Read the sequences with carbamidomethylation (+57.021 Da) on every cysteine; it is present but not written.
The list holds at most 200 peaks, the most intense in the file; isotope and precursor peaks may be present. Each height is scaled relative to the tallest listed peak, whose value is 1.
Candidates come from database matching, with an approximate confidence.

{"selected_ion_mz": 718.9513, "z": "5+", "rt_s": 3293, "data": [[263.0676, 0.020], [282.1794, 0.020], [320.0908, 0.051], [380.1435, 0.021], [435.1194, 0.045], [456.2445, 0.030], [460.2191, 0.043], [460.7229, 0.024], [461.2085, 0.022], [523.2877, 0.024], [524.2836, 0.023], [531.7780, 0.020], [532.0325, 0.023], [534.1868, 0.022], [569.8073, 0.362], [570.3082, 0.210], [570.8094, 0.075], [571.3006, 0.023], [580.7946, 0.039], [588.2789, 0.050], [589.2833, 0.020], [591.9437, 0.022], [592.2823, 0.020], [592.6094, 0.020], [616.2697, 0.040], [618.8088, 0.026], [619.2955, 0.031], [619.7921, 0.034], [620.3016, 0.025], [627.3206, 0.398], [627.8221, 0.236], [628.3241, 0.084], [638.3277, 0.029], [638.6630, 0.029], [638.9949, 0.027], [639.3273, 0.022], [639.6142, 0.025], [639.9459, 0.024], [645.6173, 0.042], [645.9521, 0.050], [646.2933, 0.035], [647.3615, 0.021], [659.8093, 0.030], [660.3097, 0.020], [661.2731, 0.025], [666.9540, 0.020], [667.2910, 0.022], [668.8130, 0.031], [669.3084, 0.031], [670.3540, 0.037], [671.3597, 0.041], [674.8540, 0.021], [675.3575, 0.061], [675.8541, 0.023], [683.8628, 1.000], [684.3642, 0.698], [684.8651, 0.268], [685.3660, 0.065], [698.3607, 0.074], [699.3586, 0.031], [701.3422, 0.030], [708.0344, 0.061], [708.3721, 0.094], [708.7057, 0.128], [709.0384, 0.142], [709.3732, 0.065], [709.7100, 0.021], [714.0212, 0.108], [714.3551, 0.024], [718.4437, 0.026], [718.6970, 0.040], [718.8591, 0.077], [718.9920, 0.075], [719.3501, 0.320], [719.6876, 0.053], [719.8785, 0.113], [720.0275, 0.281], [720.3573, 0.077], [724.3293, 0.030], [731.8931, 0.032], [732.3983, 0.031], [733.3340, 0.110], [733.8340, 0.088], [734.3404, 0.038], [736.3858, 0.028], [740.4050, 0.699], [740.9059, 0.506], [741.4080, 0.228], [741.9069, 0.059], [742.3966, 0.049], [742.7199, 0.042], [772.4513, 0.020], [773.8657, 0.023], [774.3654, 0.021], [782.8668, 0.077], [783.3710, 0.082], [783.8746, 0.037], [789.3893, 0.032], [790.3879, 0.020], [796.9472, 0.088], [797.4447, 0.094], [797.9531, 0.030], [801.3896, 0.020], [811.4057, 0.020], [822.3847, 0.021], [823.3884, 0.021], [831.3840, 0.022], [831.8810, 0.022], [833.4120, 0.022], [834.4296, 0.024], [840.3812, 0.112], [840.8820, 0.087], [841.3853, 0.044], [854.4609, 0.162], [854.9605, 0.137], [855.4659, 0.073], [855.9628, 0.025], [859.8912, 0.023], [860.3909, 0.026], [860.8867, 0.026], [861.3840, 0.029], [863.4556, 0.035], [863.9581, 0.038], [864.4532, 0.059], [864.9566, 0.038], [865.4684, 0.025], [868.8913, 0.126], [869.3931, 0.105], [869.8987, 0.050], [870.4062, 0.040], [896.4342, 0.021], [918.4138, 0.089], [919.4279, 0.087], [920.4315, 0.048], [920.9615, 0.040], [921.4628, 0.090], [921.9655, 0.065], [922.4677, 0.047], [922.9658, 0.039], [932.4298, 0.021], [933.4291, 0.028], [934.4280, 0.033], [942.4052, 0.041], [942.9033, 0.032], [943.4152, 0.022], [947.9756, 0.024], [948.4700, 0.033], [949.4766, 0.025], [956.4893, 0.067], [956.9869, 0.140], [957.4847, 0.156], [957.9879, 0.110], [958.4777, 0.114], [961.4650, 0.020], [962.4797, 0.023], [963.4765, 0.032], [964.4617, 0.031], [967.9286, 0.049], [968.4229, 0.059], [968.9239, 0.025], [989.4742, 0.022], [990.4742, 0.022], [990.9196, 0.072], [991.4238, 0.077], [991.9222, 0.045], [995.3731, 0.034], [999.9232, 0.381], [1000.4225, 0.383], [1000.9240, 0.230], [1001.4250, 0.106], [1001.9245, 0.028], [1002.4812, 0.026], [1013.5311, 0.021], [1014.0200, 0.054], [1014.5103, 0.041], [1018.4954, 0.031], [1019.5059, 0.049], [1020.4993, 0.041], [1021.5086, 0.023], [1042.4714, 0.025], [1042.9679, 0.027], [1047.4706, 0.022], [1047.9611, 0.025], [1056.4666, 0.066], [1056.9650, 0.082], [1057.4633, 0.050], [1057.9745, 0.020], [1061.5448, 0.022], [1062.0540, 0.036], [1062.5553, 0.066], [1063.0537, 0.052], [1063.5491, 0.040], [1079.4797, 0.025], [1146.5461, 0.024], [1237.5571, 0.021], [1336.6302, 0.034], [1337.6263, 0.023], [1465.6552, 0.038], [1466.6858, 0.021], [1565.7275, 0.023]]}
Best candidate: YDTVHGKYDGTVEVDGM[Oxidation]DLILDGQRVPTSHTR
Confidence in the match: 0.99
PTMs: oxidation on M17
Chemical formula: C153H240N44O54S
Calculated mass: 3589.7107 Da
Error: +2.6 ppm
Intensity explained: 66%
Cleavages seen: 18 of 31
Protein: Glyceraldehyde-3-phosphate dehydrogenase (GAP, D7FSU9)
Protein's organism: Ectocarpus siliculosus
Stretches of unproven order: Y1-T3, V4-H5, G6-K7, G10-T11, G23-V26, P27-R32
Assigned peaks: 263.0676 -> int M[Oxidation]D, 320.0908 -> int DGM[Oxidation], 380.1435 -> b3, 435.1194 -> int DGM[Oxidation]D, 456.2445 -> y12^3+, 569.8073 -> y10^2+, 570.3082 -> y10^2+ isotope, 570.8094 -> y10^2+ 2nd isotope, 588.2789 -> a5, 589.2833 -> a5 isotope, 616.2697 -> b5, 618.8088 -> y11-NH3^2+, 627.3206 -> y11^2+, 627.8221 -> y11^2+ isotope, 628.3241 -> y11^2+ 2nd isotope, 659.8093 -> b12-H2O^2+, 660.3097 -> b12-H2O^2+ isotope, 666.9540 -> b18^3+, 667.2910 -> b18^3+ isotope, 668.8130 -> b12^2+, 669.3084 -> b12^2+ isotope, 674.8540 -> y12-H2O^2+, 683.8628 -> y12^2+, 684.3642 -> y12^2+ isotope, 684.8651 -> y12^2+ 2nd isotope, 685.3660 -> y12^2+ 3rd isotope, 698.3607 -> y6, 699.3586 -> y6 isotope, 724.3293 -> b13-H2O^2+, 731.8931 -> y13-NH3^2+, 732.3983 -> y13-NH3^2+ isotope, 733.3340 -> b13^2+, 733.8340 -> b13^2+ isotope, 734.3404 -> b13^2+ 2nd isotope, 740.4050 -> y13^2+, 740.9059 -> y13^2+ isotope, 741.4080 -> y13^2+ 2nd isotope, 741.9069 -> y13^2+ 3rd isotope, 773.8657 -> b14-H2O^2+, 774.3654 -> b14-H2O^2+ isotope, 782.8668 -> b14^2+, 783.3710 -> b7-H2O, 796.9472 -> y14^2+, 797.4447 -> y14^2+ isotope, 797.9531 -> y14^2+ 2nd isotope, 801.3896 -> b7, 831.3840 -> b15-H2O^2+, 831.8810 -> b15-H2O^2+ isotope, 840.3812 -> b15^2+, 840.8820 -> b15^2+ isotope, 841.3853 -> b15^2+ 2nd isotope, 854.4609 -> y15^2+, 854.9605 -> y15^2+ isotope, 855.4659 -> y15^2+ 2nd isotope, 855.9628 -> y15^2+ 3rd isotope, 859.8912 -> b16-H2O^2+, 860.3909 -> b16-H2O^2+ isotope, 860.8867 -> b16-H2O^2+ 2nd isotope, 861.3840 -> b16-H2O^2+ 3rd isotope, 868.8913 -> b16^2+, 869.3931 -> b16^2+ isotope, 869.8987 -> b16^2+ 2nd isotope, 870.4062 -> b16^2+ 3rd isotope, 942.4052 -> b17^2+, 942.9033 -> b17^2+ isotope, 947.9756 -> y17-NH3^2+, 948.4700 -> y17-NH3^2+ isotope, 956.4893 -> y17^2+, 956.9869 -> y17^2+ isotope, 957.4847 -> y17^2+ 2nd isotope, 957.9879 -> y17^2+ 3rd isotope, 964.4617 -> b8, 990.9196 -> b18-H2O^2+, 991.4238 -> b18-H2O^2+ isotope, 991.9222 -> b18-H2O^2+ 2nd isotope, 999.9232 -> b18^2+, 1000.4225 -> b18^2+ isotope, 1000.9240 -> b18^2+ 2nd isotope, 1001.4250 -> b18^2+ 3rd isotope, 1056.4666 -> b19^2+, 1056.9650 -> b19^2+ isotope, 1057.4633 -> b19^2+ 2nd isotope, 1079.4797 -> b9, 1237.5571 -> b11, 1465.6552 -> b13

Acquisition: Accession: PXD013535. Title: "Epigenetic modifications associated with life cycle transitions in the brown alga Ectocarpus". The sample is from Ectocarpus siliculosus. Sample details: strain: Ec32; material: histones from isolated nuclei; extract: acid-extracted histones, SDS-PAGE gel band, protease digest. Proteins were proteolysed with trypsin. Instrument used: Q Exactive HF-X. Fragmentation used: HCD.